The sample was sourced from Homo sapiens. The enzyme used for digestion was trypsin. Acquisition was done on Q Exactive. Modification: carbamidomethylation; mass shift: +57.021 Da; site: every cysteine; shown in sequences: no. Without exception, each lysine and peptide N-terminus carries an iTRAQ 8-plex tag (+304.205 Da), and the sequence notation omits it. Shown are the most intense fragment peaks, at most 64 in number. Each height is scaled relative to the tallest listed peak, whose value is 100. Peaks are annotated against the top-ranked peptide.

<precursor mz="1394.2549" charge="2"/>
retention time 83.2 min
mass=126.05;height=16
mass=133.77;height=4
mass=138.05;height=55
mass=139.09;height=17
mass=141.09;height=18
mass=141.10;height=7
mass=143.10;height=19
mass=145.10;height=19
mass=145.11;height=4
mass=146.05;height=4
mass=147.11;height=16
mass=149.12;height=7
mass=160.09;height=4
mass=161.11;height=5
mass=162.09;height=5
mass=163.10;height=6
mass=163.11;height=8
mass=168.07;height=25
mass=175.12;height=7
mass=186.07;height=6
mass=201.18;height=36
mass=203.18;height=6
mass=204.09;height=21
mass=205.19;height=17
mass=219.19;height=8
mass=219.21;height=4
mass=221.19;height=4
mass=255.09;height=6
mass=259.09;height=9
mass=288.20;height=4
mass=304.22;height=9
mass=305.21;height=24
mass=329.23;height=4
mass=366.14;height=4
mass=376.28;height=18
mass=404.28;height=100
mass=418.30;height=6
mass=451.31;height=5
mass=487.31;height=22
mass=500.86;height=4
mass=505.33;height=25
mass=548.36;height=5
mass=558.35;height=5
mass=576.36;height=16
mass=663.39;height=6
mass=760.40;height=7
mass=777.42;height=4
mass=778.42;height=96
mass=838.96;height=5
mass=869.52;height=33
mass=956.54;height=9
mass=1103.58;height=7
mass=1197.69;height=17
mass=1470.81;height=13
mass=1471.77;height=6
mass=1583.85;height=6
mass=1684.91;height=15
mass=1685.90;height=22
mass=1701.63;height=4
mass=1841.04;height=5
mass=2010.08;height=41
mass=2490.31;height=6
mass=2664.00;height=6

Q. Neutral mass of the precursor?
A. Using (m/z − 1.00728) × 2, the mass is 2786.495 Da.

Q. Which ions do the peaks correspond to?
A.
- 175.12: y1
- 288.20: y2
- 869.52: y9
- 956.54: y10
- 1197.69: y13
- 1470.81: y16
- 1583.85: y17
- 1684.91: y18
- 2010.08: y21
- 404.28: b1
- 505.33: b2
- 576.36: b3
- 663.39: b4
- 778.42: b5
- 1103.58: b8
- 487.31: b2-H2O
- 558.35: b3-H2O
- 760.40: b5-H2O
- 376.28: a1
- 548.36: a3
- 1685.90: y18 M+1

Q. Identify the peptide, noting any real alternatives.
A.
  VTASDPLDTLGSEGALSPGGVASLLR, 0.99

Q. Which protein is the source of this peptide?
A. Complement C4-A (C4A, P0C0L4), residues 980 to 1005 (shared; other genes: 1).